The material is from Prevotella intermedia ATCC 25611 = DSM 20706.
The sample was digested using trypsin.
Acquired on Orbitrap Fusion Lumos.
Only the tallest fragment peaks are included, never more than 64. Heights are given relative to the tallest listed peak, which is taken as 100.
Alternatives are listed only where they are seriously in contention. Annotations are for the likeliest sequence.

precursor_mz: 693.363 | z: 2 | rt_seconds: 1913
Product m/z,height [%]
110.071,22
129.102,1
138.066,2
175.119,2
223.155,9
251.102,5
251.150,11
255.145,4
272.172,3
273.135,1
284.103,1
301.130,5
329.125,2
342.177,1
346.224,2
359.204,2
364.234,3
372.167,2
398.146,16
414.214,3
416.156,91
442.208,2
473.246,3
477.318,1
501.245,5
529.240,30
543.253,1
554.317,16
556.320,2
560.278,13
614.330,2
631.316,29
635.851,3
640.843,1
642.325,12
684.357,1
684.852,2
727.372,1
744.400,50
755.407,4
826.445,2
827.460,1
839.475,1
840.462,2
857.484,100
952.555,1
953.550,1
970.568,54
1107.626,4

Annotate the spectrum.
mz,ion
175.119,y1 +R
272.172,y2 +P
359.204,y3 +S
473.246,y4 +N
560.278,y5 +S
631.316,y6 +A
744.400,y7 +L
857.484,y8 +I
970.568,y9 +I
1107.626,y10 +H
554.317,y10 2+
635.851,y11 2+ +Y
416.156,b3 +DYH
529.240,b4 +I
642.325,b5 +I
755.407,b6 +L
826.445,b7 +A
255.145,y2-NH3
342.177,y3-NH3
543.253,y5-NH3
727.372,y7-NH3
839.475,y8-H2O
840.462,y8-NH3
952.555,y9-H2O
953.550,y9-NH3
398.146,b3-H2O
251.102,a2
501.245,a4
614.330,a5
684.357,precursor-H2O 2+
684.852,precursor-NH3 2+
223.155,internal HI-CO
251.150,internal HI
273.135,internal YH-CO
301.130,internal YH
364.234,internal HII
414.214,internal YHI
477.318,internal HIIL
110.071,imm. H

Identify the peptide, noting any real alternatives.
DYHIILASNSPR
Confidence: near certain
Other possibilities: none found

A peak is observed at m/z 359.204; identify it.
m/z 359.204 = y3; the last 3 residues (SPR), charge 1+.

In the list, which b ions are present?
b3, b4, b5, b6 and b7.

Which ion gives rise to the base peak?
The peak at m/z 857.484 belongs to y8, i.e. the last 8 residues (ILASNSPR), charge 1+.

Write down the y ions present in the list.
y1, y2, y3, y4, y5, y6, y7, y8, y9, y10 and y11.